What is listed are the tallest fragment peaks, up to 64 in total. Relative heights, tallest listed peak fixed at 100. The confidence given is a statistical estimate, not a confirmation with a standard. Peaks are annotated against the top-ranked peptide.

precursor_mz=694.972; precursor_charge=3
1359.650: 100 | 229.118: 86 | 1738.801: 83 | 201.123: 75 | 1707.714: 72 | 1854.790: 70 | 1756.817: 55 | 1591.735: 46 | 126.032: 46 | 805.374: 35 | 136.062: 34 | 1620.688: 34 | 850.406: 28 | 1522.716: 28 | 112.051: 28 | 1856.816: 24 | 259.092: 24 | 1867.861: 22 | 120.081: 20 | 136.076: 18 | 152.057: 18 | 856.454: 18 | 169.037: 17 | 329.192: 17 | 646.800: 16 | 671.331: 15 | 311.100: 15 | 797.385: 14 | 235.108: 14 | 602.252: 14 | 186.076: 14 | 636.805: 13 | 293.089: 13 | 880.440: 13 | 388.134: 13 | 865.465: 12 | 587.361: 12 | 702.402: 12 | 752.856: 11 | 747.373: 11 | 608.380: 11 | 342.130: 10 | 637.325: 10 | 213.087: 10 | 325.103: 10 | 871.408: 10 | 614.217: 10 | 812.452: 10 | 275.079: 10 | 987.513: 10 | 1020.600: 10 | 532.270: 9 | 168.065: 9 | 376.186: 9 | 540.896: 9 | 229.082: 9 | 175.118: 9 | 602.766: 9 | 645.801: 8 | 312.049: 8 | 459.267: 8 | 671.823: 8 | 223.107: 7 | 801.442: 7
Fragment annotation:
1359.650  y13-H3PO4
229.118  b2
201.123  a2
1707.714  y15
1854.790  y16
1756.817  y16-H3PO4
805.374  y15-H3PO4 2+
1620.688  y14
1522.716  y14-H3PO4
120.081  imm(F)
136.076  imm(Y)
235.108  internal-FS
636.805  y12-H3PO4 2+
587.361  y5
987.513  y9
376.186  b3
175.118  y1
459.267  y4
Matches: {"VEFSYSS(ph)TDDAVDKGQVR": 0.55, "VEFSYSST(ph)DDAVDKGQVR": 0.40}
Positional isomers that this scan does not fully resolve.
Taxon: Exaiptasia diaphana

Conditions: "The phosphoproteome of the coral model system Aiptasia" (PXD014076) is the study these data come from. Sample source (organism): Exaiptasia diaphana. Recorded for this sample: material: whole anemones; extract: TiO2 phosphopeptide enrichment after high pH fractionation. Protein digestion was performed with trypsin. Multiply charged fragments may be listed at their singly charged m/z, since the data were charge-deconvoluted.